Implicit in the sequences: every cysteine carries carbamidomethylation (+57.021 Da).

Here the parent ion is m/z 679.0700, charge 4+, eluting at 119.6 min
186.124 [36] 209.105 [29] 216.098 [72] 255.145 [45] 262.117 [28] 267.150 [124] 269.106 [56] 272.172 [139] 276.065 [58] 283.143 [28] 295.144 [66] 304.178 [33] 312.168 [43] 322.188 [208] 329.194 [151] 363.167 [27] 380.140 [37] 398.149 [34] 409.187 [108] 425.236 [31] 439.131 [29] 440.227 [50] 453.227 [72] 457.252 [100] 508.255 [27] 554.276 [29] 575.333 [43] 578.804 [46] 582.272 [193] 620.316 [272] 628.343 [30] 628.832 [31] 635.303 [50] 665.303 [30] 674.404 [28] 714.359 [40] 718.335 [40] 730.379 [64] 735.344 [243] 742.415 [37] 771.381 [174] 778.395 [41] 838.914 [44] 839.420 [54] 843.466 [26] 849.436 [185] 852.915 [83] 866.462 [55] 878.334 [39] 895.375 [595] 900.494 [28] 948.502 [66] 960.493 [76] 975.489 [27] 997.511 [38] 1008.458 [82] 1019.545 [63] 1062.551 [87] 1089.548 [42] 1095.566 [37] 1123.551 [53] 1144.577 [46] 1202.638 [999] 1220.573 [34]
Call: LAHMEPVVAAHVGDNYLCDYQGPR isolated at M+1 - 0.85
Modified residues: only the fixed ones | Chemical formula: C118H178N34O36S2 | Monoisotopic mass: 2711.2584 Da | Stretches of unproven order: L1-H3, P6-V7, V8-A9, V12-D14, P23-R24
Fragment assignments: 209.105 AH internal | 255.145 y2-NH3 | 269.106 HM internal | 272.172 y2 | 276.065 CD internal | 304.178 b3-H2O | 312.168 y3-NH3 | 322.188 b3 | 329.194 y3 | 380.140 HME-H2O internal | 398.149 HME internal | 409.187 HVGD internal | 425.236 a4 | 439.131 CDY internal | 440.227 y4-NH3 | 453.227 b4 | 457.252 y4 | 554.276 a5 | 575.333 PVVAAH internal | 578.804 b11^2 | 582.272 b5 | 620.316 y5 | 714.359 b14^2 | 735.344 y6 | 771.381 b15^2 | 778.395 b7 | 852.915 b16^2 | 895.375 y7 | 948.502 b9 | 1008.458 y8 | 1019.545 b10

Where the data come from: Sample source (organism): Homo sapiens. Sample conditions: material: colon mucosa biopsy (sigmoid); clinical group: healthy control; method: nanoLC C18, Q Exactive Plus, positive DDA, label-free. Proteolysis: trypsin. Precursors were fragmented using HCD.